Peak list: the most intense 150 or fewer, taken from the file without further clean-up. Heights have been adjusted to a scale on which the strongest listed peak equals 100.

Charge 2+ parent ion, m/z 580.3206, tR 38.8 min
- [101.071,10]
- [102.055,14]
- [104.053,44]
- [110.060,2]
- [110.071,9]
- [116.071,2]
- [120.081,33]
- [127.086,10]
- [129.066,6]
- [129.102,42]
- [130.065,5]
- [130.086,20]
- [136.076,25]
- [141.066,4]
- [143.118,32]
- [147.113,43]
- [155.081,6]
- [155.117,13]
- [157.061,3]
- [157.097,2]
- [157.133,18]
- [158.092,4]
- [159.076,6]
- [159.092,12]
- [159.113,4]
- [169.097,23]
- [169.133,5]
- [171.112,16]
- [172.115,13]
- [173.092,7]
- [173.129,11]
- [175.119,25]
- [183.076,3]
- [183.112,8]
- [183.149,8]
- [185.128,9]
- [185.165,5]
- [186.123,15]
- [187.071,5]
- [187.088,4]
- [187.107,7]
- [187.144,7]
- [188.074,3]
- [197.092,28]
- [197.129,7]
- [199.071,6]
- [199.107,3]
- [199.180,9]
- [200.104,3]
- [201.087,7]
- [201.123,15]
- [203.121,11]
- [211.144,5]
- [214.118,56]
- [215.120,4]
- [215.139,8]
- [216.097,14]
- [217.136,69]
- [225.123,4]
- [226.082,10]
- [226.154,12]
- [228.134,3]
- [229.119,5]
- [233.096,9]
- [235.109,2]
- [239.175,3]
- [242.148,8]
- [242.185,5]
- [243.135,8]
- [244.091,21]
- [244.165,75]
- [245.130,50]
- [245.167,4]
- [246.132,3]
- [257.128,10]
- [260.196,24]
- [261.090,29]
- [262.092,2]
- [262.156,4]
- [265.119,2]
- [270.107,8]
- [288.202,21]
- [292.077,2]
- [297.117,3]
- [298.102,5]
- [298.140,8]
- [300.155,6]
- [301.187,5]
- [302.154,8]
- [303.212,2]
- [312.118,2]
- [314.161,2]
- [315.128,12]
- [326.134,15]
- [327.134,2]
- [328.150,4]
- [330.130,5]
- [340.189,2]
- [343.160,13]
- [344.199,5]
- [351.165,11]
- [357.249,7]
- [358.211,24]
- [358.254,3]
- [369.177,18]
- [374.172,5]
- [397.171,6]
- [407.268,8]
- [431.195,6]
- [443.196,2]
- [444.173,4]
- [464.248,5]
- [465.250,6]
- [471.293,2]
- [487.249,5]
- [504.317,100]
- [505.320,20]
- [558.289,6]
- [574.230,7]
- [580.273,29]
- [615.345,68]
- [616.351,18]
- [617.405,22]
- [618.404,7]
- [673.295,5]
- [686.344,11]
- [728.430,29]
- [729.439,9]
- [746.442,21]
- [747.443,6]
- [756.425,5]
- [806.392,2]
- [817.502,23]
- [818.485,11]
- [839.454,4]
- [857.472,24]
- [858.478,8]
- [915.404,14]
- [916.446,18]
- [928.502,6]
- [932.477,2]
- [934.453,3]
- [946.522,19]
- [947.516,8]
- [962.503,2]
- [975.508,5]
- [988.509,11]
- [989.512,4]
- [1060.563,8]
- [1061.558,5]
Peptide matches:
1. VNEAELPFLK, probability 99%
Mods: none
Chemical formula: C54H86N12O16
Calculated monoisotopic mass: 1158.6285 Da
Explained intensity: 34%
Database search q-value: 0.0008
Protein: Uncharacterized protein (PCOR1329_LOCUS17143, A0ABN9R2W2)
Protein positions: 321-330
Observed mass: 1158.627 Da
Fragment matches:
- 504.317: y4+
- 214.118: b2+
- 147.113: y1+
- 129.102: y1-H2O+
- 120.081: imm(F)
- 728.430: y6-H2O+
- 197.092: b2-NH3+
- 260.196: y2+
- 358.211: int(LPF)
- 617.405: y5+
- 746.442: y6+
- 505.320: y4+ iso1
- 130.086: y1-NH3+
- 946.522: y8+
- 186.123: a2+
- 326.134: b3-NH3+
- 102.055: imm(E)
- 343.160: b3+
- 315.128: int(NEA)
- 729.439: y6-H2O+ iso1
- 1060.563: y9+
- 407.268: y3+
- 618.404: y5+ iso1
- 465.250: y8-NH3++
- 747.443: y6+ iso1
- 397.171: b4-NH3+
- 242.185: y2-H2O+
- 330.130: int(EAE)
- 1061.558: y9+ iso1
- 444.173: int(NEAE)
- 215.120: b2+ iso1
- 297.117: int(NEA-H2O)
- 312.118: int(EAE-H2O)
- 340.189: int(ELP)
- 471.293: int(LPFL)

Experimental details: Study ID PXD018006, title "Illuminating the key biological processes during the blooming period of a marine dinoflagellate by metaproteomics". Species of origin: Prorocentrum donghaiense. Sample details: material: cells (field phytoplankton); setting: coastal sea, dinoflagellate bloom area; extract: tryptic peptides, high-pH reversed-phase fraction. The protease here was trypsin. The spectra come from Q Exactive HF, and fragmentation was by HCD.